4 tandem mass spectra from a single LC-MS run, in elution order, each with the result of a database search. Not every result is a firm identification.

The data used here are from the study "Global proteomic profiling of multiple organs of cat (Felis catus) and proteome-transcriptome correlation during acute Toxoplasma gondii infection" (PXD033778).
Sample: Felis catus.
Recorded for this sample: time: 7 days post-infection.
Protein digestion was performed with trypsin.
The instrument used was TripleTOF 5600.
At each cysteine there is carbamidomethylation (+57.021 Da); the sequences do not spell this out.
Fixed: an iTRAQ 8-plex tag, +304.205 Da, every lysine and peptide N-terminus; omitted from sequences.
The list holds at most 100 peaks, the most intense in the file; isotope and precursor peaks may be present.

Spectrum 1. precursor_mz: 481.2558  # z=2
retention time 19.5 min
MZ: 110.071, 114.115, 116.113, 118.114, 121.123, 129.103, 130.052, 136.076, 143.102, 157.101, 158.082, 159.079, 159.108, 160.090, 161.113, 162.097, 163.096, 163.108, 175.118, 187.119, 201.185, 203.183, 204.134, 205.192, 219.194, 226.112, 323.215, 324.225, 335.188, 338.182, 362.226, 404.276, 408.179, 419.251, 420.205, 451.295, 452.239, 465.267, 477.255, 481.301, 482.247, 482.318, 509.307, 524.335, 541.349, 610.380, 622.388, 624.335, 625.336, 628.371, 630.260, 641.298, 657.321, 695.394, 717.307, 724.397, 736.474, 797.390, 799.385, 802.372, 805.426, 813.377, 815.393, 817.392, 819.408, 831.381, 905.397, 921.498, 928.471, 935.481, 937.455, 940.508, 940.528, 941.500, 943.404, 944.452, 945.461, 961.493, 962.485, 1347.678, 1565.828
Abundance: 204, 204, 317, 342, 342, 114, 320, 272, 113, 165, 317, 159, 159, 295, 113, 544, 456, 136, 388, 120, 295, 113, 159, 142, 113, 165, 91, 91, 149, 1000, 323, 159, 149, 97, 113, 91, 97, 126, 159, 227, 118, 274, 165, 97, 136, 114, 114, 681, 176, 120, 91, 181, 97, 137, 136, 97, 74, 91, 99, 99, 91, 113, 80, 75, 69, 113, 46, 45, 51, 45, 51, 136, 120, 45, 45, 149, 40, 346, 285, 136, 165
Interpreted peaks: -
Proposed peptides: none found

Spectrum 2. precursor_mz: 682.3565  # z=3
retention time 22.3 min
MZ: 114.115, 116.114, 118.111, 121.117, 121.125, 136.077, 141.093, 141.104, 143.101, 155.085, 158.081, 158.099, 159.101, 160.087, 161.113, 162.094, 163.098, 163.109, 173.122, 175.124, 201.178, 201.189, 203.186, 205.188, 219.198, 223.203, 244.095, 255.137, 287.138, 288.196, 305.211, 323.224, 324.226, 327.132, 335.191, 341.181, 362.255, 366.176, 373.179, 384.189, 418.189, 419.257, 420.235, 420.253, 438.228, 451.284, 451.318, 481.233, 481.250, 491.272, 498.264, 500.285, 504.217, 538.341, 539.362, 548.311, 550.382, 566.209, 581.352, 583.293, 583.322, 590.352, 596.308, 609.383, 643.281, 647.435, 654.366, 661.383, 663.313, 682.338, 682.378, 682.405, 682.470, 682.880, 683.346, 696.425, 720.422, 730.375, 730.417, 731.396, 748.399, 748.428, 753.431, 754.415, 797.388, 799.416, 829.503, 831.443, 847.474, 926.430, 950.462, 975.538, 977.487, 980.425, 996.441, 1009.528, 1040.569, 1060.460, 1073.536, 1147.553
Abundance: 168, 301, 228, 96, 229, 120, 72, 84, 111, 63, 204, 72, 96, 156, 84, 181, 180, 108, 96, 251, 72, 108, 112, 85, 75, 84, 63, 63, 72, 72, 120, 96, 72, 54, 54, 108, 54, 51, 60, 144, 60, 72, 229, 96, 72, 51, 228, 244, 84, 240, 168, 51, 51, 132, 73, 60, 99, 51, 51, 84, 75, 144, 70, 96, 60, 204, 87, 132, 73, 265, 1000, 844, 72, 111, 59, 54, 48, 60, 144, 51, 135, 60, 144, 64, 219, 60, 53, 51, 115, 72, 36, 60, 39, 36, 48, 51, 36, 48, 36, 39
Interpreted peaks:
- y1+, 451.318
- y2+, 550.382
- y3+, 647.435
- b1+, 420.235
- b2+, 583.293
- b4+, 797.388
- b5+, 926.430
- a3+, 654.366
- immonium Y, 136.077
- tag ion, 305.211
- tag reporter, 114.115
- tag reporter, 116.114
- tag reporter, 118.111
- tag reporter, 121.117
Proposed peptides:
* DYVDEQTGDAPVK: 90%
PTMs: only the fixed ones
Matched intensity: 19%
Species: Felis catus
Order not fixed by the main ion series: V3-D4, Q6-A10

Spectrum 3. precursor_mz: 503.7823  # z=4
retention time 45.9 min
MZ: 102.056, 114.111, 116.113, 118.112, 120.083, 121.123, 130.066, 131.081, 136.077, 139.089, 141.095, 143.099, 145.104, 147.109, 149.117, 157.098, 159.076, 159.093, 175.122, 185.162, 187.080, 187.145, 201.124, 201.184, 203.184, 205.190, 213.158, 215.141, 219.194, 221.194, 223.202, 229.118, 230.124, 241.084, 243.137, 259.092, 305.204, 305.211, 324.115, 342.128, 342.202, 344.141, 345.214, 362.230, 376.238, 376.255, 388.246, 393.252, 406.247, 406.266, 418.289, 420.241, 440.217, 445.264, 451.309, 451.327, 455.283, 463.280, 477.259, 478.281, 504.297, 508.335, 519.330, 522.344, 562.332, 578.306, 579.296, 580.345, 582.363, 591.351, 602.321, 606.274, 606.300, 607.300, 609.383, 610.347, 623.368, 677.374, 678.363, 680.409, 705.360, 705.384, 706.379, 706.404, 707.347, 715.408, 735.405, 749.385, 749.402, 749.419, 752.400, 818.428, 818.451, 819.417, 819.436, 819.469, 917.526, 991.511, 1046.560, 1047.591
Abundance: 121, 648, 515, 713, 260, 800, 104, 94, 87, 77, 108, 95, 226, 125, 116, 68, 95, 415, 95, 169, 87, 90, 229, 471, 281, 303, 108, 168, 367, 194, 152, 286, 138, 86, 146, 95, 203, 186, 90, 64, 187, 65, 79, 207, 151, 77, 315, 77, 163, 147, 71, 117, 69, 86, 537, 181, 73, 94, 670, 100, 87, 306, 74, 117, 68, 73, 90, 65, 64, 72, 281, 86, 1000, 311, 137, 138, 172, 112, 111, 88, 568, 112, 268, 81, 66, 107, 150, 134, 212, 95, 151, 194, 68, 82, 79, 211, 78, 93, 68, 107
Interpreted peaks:
- y1+, 175.122
- y3+, 388.246
- y4+, 445.264
- b1+, 362.230
- b2+, 477.259
- b4+, 705.360
- tag ion, 305.211
- tag reporter, 114.111
- tag reporter, 116.113
- tag reporter, 118.112
- tag reporter, 121.123
Proposed peptides:
* GDMPTLTDKGRGR: 35%

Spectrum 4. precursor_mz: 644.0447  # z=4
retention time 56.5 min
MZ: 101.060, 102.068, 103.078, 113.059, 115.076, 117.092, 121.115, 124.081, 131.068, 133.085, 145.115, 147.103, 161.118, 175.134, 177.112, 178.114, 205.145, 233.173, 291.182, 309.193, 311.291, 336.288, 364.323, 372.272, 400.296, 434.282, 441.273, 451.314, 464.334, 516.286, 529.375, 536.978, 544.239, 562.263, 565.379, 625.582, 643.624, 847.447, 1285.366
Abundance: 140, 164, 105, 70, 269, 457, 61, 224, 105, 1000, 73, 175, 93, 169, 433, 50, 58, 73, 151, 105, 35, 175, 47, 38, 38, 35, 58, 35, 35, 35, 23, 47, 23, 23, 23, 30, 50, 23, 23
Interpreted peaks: -
Proposed peptides: no confident match